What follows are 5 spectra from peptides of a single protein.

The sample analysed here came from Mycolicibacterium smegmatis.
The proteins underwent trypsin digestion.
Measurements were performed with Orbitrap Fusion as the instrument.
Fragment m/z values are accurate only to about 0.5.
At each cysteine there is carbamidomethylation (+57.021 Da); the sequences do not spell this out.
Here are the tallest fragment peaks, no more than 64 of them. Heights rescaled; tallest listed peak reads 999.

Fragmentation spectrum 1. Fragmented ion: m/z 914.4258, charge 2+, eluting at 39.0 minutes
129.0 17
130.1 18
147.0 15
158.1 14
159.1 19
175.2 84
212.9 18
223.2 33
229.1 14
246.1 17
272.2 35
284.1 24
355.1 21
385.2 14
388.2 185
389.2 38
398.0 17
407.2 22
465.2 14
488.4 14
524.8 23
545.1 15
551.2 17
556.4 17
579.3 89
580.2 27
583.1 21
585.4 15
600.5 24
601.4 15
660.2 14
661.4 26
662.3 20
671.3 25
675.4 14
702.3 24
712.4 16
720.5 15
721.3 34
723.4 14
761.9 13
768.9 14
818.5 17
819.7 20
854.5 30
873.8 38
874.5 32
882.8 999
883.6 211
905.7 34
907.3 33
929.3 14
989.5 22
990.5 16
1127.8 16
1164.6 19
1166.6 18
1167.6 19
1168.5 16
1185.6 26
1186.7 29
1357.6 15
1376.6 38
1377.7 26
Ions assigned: 175.2 [y1]; 223.2 [a2]; 246.1 [y2]; 388.2 [y4]; 407.2 [b3]; 579.3 [b5]; 580.2 [b5 isotope]; 600.5 [y6]; 671.3 [y7]; 905.7 [p-H2O 2+]; 989.5 [y10]; 990.5 [y10 isotope]
Peptide call: SYRGDM(+15.99)INGFAPDAAAR
Confidence: almost certain

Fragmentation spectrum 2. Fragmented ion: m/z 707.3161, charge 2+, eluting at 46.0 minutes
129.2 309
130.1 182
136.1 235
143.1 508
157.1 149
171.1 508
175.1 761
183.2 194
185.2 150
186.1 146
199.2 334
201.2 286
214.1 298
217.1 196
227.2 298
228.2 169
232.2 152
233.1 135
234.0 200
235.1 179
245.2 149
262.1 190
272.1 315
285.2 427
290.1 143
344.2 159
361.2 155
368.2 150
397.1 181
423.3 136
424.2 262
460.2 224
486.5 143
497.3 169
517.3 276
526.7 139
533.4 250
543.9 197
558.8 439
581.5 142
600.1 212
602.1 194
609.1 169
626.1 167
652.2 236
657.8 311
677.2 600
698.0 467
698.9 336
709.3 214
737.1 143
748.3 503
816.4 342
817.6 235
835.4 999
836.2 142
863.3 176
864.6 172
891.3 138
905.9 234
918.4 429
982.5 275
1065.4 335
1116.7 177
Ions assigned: 143.1 [a2]; 157.1 [y1-H2O]; 171.1 [b2]; 175.1 [y1]; 285.2 [b3]; 290.1 [y2]; 344.2 [y3-NH3]; 361.2 [y3]; 460.2 [y4]; 517.3 [y5]; 677.2 [y6]; 709.3 [a7]; 748.3 [y7]; 835.4 [y8]; 982.5 [y9]
Peptide call: GLNFM(+15.99)SACGVADR
Confidence: almost certain

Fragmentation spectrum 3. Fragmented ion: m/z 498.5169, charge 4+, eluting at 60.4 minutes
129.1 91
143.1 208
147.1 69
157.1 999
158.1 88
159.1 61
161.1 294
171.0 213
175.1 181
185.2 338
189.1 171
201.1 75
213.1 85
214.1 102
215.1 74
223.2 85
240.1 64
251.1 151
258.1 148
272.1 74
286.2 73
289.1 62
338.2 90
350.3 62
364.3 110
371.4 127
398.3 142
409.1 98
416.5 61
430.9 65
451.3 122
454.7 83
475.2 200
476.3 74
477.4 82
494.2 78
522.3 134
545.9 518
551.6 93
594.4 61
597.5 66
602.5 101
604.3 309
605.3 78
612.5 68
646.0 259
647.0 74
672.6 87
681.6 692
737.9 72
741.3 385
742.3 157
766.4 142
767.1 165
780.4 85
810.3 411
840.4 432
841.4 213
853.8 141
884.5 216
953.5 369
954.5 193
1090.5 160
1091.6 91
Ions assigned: 157.1 [y1-H2O or a2]; 175.1 [y1]; 185.2 [b2]; 258.1 [a3]; 272.1 [y2-NH3]; 286.2 [b3]; 289.1 [y2]; 371.4 [y5 2+]; 430.9 [y10 3+]; 451.3 [b10 2+]; 454.7 [y11 3+]; 475.2 [y3]; 476.3 [y3 isotope]; 477.4 [y7 2+]; 494.2 [p-H2O 4+]; 545.9 [y8 2+]; 602.5 [y9 2+]; 604.3 [y4]; 605.3 [y4 isotope]; 612.5 [b7-H2O]; 646.0 [y10 2+]; 672.6 [y11-H2O 2+]; 681.6 [y11 2+]; 737.9 [y12 2+]; 741.3 [y5]; 742.3 [y5 isotope]; 766.4 [y13 2+]; 810.3 [y14 2+]; 840.4 [y6]; 841.4 [y6 isotope]; 853.8 [y15 2+]; 953.5 [y7]; 954.5 [y7 isotope]; 1090.5 [y8]; 1091.6 [y8 isotope]
Peptide call: ALTSSGLASLHLVHEWNR
Confidence: almost certain

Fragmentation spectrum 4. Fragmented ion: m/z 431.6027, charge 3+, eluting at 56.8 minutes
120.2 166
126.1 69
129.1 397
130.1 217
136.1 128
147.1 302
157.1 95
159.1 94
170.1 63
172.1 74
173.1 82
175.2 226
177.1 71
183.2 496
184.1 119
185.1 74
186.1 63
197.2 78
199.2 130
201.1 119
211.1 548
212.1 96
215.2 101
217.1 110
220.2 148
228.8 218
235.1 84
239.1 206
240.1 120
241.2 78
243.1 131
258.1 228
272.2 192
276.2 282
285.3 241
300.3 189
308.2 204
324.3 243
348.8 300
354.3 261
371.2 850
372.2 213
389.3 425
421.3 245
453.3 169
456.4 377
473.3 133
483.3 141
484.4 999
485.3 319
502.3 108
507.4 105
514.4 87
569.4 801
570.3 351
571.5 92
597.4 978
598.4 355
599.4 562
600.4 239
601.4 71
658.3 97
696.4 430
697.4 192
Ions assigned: 129.1 [y1-H2O or b2 2+]; 147.1 [y1]; 239.1 [b2-NH3]; 258.1 [y2-H2O]; 276.2 [y2]; 300.3 [y5 2+]; 348.8 [y6 2+]; 371.2 [b3]; 389.3 [y3]; 484.4 [b4]; 485.3 [b4 isotope]; 502.3 [y4]; 597.4 [b5 or y10 2+]; 599.4 [y5]; 600.4 [y5 isotope]; 696.4 [y6]; 697.4 [y6 isotope]
Peptide call: VRDLLPPIIEK
Confidence: almost certain

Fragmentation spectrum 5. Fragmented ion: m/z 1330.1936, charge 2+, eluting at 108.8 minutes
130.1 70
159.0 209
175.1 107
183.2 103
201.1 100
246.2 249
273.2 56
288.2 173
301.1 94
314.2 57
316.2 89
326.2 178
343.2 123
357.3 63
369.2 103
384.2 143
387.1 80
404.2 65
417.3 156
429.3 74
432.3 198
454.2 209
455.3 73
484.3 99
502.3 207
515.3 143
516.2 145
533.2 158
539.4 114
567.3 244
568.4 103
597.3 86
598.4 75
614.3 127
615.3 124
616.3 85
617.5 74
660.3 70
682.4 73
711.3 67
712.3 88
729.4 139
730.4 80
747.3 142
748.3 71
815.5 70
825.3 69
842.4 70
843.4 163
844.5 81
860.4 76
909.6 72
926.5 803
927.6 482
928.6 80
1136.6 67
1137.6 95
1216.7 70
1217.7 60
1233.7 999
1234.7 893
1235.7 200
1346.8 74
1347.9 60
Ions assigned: 159.0 [Imm-W]; 175.1 [y1]; 246.2 [b2]; 288.2 [y2]; 404.2 [a3]; 417.3 [y3]; 432.3 [b3]; 515.3 [b4-H2O or y4-NH3]; 516.2 [b4-NH3]; 533.2 [b4]; 614.3 [b5-H2O]; 729.4 [b6-H2O]; 747.3 [b6]; 748.3 [b6 isotope]; 842.4 [b7-H2O]; 843.4 [b7-NH3]; 844.5 [b7-NH3 isotope]; 860.4 [b7]; 909.6 [y8-NH3]; 926.5 [y8]; 927.6 [y8 isotope]; 1136.6 [y10]; 1216.7 [y11-NH3]; 1217.7 [y11-NH3 isotope]; 1233.7 [y11]; 1234.7 [y11 isotope]; 1346.8 [y12]; 1347.9 [y12 isotope]
Peptide call: MNWTVDIPIDQLPPLPPLSDELR
Confidence: almost certain

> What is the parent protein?
Phospho-2-dehydro-3-deoxyheptonate aldolase AroG (aroG, A0R033).

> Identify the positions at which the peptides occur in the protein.
MNWTVDIPIDQLPPLPPLSDELR (1-23), SYRGDMINGFAPDAAAR (146-162), ALTSSGLASLHLVHEWNR (185-202), GLNFMSACGVADR (224-236), VRDLLPPIIEK (345-355).

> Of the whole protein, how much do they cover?
The peptides cover 82 of the 464 residues, i.e. 18%.